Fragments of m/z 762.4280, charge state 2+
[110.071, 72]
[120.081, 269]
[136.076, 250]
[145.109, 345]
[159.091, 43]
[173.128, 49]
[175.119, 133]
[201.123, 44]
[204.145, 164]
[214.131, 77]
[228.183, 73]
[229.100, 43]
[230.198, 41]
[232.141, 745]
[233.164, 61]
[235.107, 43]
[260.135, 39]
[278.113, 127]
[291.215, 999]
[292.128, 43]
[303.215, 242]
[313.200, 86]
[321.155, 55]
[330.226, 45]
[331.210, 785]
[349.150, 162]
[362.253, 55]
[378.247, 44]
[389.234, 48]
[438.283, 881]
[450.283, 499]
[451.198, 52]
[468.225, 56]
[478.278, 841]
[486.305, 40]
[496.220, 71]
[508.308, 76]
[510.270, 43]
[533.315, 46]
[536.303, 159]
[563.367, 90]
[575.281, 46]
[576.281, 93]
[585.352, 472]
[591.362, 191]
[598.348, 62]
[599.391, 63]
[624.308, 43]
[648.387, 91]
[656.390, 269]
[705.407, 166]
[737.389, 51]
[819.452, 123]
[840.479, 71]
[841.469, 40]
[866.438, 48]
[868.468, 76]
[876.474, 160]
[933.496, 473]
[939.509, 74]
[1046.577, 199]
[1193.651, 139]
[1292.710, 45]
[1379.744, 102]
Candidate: (itraq4)-SVFLGGYAFFK(itraq4)
Posterior probability: 99%
Modified residues: an iTRAQ 4-plex tag on the N-terminus and an iTRAQ 4-plex tag on K11
Elemental formula: C71[13C]6H110N14[15N]2O16
Calculated mass: 1522.8428 Da
Mass error: -0.9 ppm
Share of listed intensity explained: 82%
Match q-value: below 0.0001
Measured neutral mass: 1522.841 Da
Order taken from the database: none
Annotation: 120.08: imm(F) | 136.08: imm(Y) | 145.11: tag ion | 204.15: a1 | 232.14: b1 | 235.11: internal YA | 278.11: internal GGY | 291.22: y1 | 292.13: internal GYA | 303.22: a2 | 313.20: b2-H2O | 331.21: b2 | 349.15: internal GGYA | 438.28: y2 | 450.28: a3 | 478.28: b3 | 563.37: a4 | 585.35: y3 | 591.36: b4 | 648.39: b5 | 656.39: y4 | 705.41: b6 | 819.45: y5 | 840.48: a7 | 868.47: b7 | 876.47: y6 | 933.50: y7 | 939.51: b8 | 1046.58: y8 | 1193.65: y9 | 1292.71: y10

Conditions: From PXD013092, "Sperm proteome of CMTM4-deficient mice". The biological material was derived from Mus musculus. The sample: material: sperm; itraq mix: Cmtm4 knockout and wild type. Enzymatic digestion was performed using trypsin. The instrument used was Q Exactive.